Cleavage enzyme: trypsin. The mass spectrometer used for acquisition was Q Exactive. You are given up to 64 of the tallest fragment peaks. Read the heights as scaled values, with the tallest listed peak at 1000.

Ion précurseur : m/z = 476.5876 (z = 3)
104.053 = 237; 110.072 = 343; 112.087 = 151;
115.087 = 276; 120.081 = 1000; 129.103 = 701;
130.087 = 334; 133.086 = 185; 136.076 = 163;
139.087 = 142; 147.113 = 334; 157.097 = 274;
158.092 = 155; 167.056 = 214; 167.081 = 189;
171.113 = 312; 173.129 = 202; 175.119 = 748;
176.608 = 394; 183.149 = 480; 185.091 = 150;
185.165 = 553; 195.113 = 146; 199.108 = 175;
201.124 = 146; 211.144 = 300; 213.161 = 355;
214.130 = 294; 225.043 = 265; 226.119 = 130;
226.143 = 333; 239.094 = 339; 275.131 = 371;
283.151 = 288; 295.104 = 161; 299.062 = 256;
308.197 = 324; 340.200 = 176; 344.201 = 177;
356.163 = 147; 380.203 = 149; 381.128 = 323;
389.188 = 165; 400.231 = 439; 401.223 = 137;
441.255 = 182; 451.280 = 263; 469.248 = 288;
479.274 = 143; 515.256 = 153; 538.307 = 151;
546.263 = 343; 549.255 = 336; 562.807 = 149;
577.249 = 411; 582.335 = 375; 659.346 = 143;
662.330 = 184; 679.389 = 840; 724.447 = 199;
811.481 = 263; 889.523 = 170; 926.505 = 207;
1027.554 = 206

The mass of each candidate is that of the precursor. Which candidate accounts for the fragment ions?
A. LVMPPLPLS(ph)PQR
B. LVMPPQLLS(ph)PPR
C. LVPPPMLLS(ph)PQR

Option: A; peptide: LVMPPLPLS(ph)PQR. Matched b and y ions per candidate: 7 for A, 5 for B and 3 for C.

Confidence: 99%
Fragment annotation:
* 679.389 = y6-H3PO4
* 175.119 = y1
* 185.165 = a2
* 400.231 = y3
* 582.335 = y5-H3PO4
* 213.161 = b2
* 308.197 = internal-PPL
* 469.248 = y4-H3PO4
* 104.053 = imm M
* 441.255 = b4
* 344.201 = b3
* 340.200 = y6-H3PO4^2
* 889.523 = y8-H3PO4
* 389.188 = y6^2
* 158.092 = y1-NH3
* 112.087 = imm R-NH3
* 538.307 = b5